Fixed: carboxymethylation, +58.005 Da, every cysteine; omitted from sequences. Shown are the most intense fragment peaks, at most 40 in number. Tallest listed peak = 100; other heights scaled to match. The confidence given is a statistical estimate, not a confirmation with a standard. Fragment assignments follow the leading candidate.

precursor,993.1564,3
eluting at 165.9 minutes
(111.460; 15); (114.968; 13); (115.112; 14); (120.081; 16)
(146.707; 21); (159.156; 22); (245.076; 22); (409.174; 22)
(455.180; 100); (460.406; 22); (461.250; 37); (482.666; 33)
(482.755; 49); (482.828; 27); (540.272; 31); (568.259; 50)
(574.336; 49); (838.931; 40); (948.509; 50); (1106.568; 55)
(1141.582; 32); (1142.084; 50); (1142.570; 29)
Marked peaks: y4 = 461.250, y5 = 574.336, y9 = 948.509, y21(2+) = 1141.582, b4 = 455.180, b5 = 568.259, a5 = 540.272, imm F = 120.081, y21(2+) iso1 = 1142.084
Possible peptides:
1) [Gln->pyro-Glu]-QVEDLQATFSSIHSFQDLSSSILAQSR (0.60)
2) anything else (0.40)

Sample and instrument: The sample under study is from Homo sapiens. Conditions of this sample: material: immortalized podocytes, streptavidin pulldown; treatment: BioID bait Cdc42; genotype: wild type. For digestion, trypsin was used. Instrument of acquisition: Orbitrap Fusion.